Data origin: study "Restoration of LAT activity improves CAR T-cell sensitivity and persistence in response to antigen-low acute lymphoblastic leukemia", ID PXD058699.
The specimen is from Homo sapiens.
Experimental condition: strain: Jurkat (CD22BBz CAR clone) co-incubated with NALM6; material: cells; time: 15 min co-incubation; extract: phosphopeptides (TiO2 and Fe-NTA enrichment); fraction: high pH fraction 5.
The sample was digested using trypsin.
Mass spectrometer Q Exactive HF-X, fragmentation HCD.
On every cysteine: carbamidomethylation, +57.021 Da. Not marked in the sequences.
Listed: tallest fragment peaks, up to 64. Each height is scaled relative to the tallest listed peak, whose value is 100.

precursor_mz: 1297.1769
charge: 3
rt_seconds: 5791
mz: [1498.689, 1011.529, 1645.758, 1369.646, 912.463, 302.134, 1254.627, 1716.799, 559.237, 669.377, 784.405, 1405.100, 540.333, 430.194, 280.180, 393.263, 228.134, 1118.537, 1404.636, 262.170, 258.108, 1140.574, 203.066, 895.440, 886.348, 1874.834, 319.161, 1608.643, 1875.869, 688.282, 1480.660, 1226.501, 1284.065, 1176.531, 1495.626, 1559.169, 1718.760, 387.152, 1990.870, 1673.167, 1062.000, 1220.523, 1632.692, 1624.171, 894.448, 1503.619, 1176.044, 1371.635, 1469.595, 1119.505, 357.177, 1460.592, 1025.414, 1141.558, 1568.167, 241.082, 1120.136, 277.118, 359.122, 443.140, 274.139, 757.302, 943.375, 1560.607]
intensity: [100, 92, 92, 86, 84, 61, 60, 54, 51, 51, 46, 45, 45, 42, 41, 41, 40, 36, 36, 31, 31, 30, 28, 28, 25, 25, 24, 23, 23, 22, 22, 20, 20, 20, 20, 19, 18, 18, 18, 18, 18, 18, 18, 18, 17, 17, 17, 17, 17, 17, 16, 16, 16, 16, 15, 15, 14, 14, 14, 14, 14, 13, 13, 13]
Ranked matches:
- SDVQEES(+79.97)EGS(+79.97)DTDDNK(+4.03)DSAAFEDNEVQDEFLEK(+4.03) [moderate]
- SDVQEES(+79.97)EGSDT(+79.97)DDNK(+4.03)DSAAFEDNEVQDEFLEK(+4.03) [very weak]
- SDVQEESEGS(+79.97)DT(+79.97)DDNK(+4.03)DSAAFEDNEVQDEFLEK(+4.03) [very weak]
The site of the modification is ambiguous.
Protein match: Tyrosine-protein kinase BAZ1B (BAZ1B, Q9UIG0)
Species: Homo sapiens
Fragment matches (best match):
b2 203.066
int. VQ 228.134
int. QE 258.108
y2-H2O 262.170
a3 274.139
int. FE 277.118
y2 280.180
b3 302.134
int. VQE 357.177
int. EDN 359.122
int. QEE 387.152
y3 393.263
b4 430.194
y4 540.333
b5 559.237
y5 669.377
b6 688.282
b7-H3PO4 757.302
y6 784.405
b8-H3PO4 886.348
y7-H2O 894.448
y7-NH3 895.440
y7 912.463
b9-H3PO4 943.375
y8 1011.529
y19++ 1118.537
y9 1140.574
y20++ 1176.044
y10 1254.627
y22++ 1284.065
y11 1369.646
y12-H2O 1480.660
y12 1498.689
y13 1645.758
y14 1716.799